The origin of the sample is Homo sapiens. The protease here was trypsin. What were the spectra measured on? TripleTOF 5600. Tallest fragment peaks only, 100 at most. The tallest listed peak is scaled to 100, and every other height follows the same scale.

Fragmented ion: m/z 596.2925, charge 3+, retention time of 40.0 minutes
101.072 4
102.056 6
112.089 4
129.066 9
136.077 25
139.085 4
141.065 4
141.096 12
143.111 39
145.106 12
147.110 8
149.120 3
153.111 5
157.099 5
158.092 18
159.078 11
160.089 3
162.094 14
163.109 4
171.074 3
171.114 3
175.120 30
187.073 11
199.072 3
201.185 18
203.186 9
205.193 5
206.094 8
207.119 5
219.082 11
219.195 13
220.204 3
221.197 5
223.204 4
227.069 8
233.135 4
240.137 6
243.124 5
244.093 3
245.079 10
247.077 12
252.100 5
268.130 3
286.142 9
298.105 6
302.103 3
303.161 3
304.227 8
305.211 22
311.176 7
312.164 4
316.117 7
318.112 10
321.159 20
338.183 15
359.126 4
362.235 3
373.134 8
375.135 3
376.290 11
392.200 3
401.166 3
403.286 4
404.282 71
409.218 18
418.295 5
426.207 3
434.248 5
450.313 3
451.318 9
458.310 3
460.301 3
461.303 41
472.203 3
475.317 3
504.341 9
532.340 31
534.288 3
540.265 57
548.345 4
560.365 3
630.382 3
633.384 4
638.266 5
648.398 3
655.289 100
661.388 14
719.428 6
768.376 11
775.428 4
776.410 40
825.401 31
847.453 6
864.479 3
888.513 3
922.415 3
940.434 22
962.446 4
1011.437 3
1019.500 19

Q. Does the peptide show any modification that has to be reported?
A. Yes, this peptide has an iTRAQ 8-plex tag on the N-terminus.

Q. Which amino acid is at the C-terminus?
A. R, arginine.

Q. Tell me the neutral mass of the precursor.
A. From (m/z − 1.00728) × 3 we get 1785.856 Da.

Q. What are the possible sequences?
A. [iTRAQ8plex]-VGAEDADGIDMAYR - 99%

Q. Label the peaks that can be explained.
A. 101.072 [int. GA-CO], 102.056 [E immonium], 112.089 [R-NH3 immonium], 129.066 [int. GA], 136.077 [Y immonium], 158.092 [y1-NH3], 159.078 [int. DA-CO], 171.114 [int. GI], 175.120 [y1], 187.073 [int. DA], 219.082 [int. DM-CO], 227.069 [int. ED-H2O], 244.093 [int. ADG], 245.079 [int. ED], 247.077 [int. DM], 286.142 [int. DGI], 298.105 [int. AED-H2O], 305.211 [intact tag], 316.117 [int. AED], 318.112 [int. DMA], 321.159 [y2-NH3], 338.183 [y2], 373.134 [int. GAED], 376.290 [a1], 392.200 [y3-NH3], 401.166 [int. DGID], 404.282 [b1], 409.218 [y3], 461.303 [b2], 504.341 [a3], 532.340 [b3], 540.265 [y4], 638.266 [y5-NH3], 655.289 [y5], 661.388 [b4], 768.376 [y6], 776.410 [b5], 825.401 [y7], 847.453 [b6], 922.415 [y8-H2O], 940.434 [y8], 1019.500 [b8]

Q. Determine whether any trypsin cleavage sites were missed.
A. None were missed.

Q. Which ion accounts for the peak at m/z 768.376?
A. m/z: 768.376 | Ion: y6 | Description: the last 6 residues (IDMAYR), charge 1+

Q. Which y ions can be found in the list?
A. y1, y2, y3, y4, y5, y6, y7 and y8.